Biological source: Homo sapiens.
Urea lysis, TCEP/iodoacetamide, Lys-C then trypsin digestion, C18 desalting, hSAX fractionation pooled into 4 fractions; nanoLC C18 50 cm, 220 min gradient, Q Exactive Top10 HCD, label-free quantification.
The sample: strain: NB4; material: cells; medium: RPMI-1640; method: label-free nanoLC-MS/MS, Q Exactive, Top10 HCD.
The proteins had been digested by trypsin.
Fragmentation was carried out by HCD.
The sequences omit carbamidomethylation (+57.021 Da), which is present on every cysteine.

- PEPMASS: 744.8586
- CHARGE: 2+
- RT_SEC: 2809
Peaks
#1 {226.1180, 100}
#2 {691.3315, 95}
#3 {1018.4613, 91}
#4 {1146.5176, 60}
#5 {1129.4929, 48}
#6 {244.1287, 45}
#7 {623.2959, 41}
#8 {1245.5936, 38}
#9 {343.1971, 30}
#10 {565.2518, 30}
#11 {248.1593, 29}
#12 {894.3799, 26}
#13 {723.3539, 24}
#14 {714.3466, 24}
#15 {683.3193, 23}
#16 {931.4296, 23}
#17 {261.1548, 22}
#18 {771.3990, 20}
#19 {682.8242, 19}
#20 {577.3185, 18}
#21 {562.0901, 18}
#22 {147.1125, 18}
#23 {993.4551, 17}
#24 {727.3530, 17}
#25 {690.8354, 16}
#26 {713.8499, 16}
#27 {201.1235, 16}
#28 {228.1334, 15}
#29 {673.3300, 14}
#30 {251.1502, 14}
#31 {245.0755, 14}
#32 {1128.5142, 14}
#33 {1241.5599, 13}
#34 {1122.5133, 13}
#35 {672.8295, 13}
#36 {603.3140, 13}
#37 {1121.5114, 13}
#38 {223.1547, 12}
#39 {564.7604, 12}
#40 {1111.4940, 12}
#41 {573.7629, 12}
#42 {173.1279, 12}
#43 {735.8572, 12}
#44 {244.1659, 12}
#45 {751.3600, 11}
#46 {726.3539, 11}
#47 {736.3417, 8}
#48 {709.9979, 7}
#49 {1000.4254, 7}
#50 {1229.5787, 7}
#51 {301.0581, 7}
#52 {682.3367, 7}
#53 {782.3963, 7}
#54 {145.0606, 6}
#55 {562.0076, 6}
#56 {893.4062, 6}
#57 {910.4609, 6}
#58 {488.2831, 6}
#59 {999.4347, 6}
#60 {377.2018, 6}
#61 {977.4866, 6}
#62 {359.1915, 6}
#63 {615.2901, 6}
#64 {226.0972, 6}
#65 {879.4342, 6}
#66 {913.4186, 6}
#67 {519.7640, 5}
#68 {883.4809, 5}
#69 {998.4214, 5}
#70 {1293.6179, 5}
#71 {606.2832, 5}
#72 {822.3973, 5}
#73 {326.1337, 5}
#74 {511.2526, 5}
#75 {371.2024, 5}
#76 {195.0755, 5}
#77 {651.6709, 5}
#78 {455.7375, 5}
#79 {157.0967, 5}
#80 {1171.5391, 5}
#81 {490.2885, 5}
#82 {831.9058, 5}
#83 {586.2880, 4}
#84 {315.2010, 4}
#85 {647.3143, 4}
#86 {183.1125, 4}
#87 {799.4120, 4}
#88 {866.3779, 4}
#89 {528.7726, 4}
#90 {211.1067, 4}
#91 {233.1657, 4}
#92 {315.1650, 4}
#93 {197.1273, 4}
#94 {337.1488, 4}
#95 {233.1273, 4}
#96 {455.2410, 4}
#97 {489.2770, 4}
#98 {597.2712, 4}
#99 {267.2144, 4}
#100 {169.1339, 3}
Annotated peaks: y1 +K (147.1125); y2 +T (248.1593); y3 +E (377.2018); y4 +L (490.2885); y5 +S (577.3185); y7 +GH (771.3990); y8 +C (931.4296); y9 +S (1018.4613); y10 +Q (1146.5176); y10^2+ (573.7629); y11 +V (1245.5936); y11^2+ (623.2959); y12^2+ +V (672.8295); b1 +[+43.0058]-T (145.0606); b2 +V (244.1287); b3 +V (343.1971); b9 (999.4347); b11 +LE (1241.5599); y3-18 (359.1915); y8-18 (913.4186); y10-18 (1128.5142); y10-17 (1129.4929); y10-18^2+ (564.7604); y10-17^2+ (565.2518); b2-18 (226.1180); b8-18 (894.3799); a3 (315.2010); precursor-18^2+ (735.8572); precursor-17^2+ (736.3417); int. SL-28 (173.1279); int. SL-18 (183.1125); int. SL (201.1235); int. VQ (228.1334); int. VQS (315.1650); y12^2+ isotope (673.3300)
Likeliest peptide: [+43.0058]-TVVQSCGHSLETK 0.99
Molecular formula: C60H101N19O23S
Calculated mass: 1487.7038 Da
Error: -0.8 ppm
Observed mass: 1487.703 Da